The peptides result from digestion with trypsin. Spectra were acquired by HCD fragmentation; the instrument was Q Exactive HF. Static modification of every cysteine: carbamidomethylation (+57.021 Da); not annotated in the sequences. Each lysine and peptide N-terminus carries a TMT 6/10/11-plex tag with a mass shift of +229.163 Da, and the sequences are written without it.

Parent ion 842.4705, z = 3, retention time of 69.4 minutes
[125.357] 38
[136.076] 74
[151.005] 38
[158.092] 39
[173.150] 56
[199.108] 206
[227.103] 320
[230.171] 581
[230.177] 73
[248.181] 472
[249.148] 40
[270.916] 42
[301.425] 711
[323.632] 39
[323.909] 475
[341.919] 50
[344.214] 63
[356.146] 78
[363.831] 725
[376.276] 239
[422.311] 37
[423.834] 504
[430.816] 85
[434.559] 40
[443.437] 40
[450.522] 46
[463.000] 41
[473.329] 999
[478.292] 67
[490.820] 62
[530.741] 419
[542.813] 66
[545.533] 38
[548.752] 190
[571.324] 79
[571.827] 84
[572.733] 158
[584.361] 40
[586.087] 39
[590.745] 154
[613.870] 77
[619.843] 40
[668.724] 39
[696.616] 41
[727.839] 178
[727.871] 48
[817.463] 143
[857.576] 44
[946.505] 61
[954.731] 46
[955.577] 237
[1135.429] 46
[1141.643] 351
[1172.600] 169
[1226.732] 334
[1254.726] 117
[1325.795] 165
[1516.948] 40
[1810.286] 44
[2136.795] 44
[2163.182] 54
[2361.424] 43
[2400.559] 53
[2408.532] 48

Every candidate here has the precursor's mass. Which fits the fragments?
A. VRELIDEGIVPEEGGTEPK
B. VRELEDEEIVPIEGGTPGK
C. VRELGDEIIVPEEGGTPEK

Answer: A

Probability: 99%
Fragment ions: 376.276 (y1 +K), 473.329 (y2 +P), 817.463 (y6), 946.505 (y7 +E), 1172.600 (y9 +PE), 955.577 (b6), 478.292 (b6^2+), 542.813 (b7^2+ +E), 1141.643 (b8 +G), 571.324 (b8^2+), 1254.726 (b9 +I), 584.361 (y3-18), 1226.732 (a9), 356.146 (int. PEE), 230.171 (cleaved tag), 571.827 (b8^2+ M+1)